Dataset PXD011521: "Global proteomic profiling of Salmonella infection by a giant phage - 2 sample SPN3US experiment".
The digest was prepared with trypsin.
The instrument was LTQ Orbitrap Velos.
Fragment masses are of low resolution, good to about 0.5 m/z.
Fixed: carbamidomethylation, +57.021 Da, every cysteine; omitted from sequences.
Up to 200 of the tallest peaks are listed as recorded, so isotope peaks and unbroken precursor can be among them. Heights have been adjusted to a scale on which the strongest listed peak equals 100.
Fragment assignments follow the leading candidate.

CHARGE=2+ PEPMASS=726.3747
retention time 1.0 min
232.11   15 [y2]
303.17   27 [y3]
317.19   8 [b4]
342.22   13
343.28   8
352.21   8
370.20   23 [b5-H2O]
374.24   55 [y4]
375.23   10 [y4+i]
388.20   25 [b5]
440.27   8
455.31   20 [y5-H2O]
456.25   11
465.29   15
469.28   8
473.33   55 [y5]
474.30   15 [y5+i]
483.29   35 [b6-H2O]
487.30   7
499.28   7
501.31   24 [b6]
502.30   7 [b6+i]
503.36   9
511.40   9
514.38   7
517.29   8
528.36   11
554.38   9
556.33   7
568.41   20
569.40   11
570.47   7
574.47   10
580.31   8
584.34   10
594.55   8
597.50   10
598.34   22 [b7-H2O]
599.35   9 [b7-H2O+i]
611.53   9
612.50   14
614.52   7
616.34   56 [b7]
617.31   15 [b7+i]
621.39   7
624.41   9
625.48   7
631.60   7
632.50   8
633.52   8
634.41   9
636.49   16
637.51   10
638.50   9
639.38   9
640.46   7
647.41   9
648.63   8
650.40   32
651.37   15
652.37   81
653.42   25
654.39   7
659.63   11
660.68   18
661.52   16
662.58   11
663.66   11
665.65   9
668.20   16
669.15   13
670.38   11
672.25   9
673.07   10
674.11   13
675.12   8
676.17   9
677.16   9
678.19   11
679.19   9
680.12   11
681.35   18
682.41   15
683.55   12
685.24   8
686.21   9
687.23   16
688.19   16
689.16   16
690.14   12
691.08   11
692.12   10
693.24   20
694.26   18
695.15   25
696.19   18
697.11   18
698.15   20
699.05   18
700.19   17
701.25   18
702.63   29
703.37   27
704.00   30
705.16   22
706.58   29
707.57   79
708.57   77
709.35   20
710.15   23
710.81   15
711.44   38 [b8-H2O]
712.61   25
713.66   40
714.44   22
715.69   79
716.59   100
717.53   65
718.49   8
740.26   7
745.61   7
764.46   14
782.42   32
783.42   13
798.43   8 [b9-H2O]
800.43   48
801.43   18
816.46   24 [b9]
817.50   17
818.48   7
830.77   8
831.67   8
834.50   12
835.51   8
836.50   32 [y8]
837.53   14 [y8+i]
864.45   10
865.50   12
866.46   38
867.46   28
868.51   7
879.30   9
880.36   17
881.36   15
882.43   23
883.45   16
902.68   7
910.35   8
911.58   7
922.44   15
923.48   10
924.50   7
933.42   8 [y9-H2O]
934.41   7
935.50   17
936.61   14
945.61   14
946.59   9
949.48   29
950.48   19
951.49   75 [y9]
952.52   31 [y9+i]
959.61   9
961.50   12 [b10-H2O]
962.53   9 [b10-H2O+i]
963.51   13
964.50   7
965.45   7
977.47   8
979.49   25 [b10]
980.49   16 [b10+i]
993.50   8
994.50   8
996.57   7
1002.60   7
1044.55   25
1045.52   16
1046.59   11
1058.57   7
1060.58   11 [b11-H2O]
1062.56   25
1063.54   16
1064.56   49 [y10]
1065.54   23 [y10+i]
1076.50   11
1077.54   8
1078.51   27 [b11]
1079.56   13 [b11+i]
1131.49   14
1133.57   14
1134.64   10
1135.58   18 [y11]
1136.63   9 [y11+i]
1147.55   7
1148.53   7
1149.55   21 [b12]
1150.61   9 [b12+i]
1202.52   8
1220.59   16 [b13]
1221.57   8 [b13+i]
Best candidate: TGSAALDLSYVAAGR
How sure: 99%
Runners-up: none
Modified residues: none
Molecular formula: C62H102N18O22
Calculated monoisotopic mass: 1450.7416 Da
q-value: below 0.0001